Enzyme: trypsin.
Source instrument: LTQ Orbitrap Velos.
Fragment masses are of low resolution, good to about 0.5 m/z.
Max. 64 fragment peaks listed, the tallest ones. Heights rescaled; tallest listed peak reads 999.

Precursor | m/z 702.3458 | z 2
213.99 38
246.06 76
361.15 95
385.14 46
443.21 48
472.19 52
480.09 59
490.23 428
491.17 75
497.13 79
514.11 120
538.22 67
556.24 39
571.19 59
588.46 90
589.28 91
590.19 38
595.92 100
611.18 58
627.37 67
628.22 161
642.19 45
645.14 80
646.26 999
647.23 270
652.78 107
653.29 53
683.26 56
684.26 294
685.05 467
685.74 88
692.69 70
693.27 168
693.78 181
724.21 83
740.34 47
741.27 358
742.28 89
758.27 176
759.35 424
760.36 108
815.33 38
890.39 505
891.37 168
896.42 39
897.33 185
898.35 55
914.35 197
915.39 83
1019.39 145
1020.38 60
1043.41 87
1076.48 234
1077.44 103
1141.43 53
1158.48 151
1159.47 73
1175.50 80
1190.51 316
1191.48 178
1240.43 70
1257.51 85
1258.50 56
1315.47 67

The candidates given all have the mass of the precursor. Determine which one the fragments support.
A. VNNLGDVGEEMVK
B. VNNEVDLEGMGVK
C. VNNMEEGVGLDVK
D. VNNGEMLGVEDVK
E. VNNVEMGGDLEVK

D, peptide VNNGEMLGVEDVK.

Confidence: 99%
Interpreted peaks:
213.99: b2
246.06: y2
361.15: y3
385.14: b4
472.19: y4-H2O
490.23: y4
491.17: y4 isotope
497.13: b5-NH3
514.11: b5
571.19: y5-H2O
589.28: y5
590.19: y5 isotope
595.92: y11^2
628.22: b6-NH3 or y6-H2O
645.14: b6
646.26: y6
647.23: y6 isotope
652.78: y12^2
693.27: precursor-H2O^2
740.34: b7-H2O
741.27: b7-NH3
742.28: b7-NH3 isotope
758.27: b7
759.35: y7
760.36: y7 isotope
815.33: b8
890.39: y8
891.37: y8 isotope
896.42: b9-H2O
897.33: b9-NH3
898.35: b9-NH3 isotope
914.35: b9
915.39: b9 isotope
1019.39: y9
1020.38: y9 isotope
1043.41: b10
1076.48: y10
1077.44: y10 isotope
1141.43: b11-NH3
1158.48: b11
1159.47: b11 isotope
1190.51: y11
1191.48: y11 isotope
1240.43: b12-NH3
1257.51: b12
1258.50: b12 isotope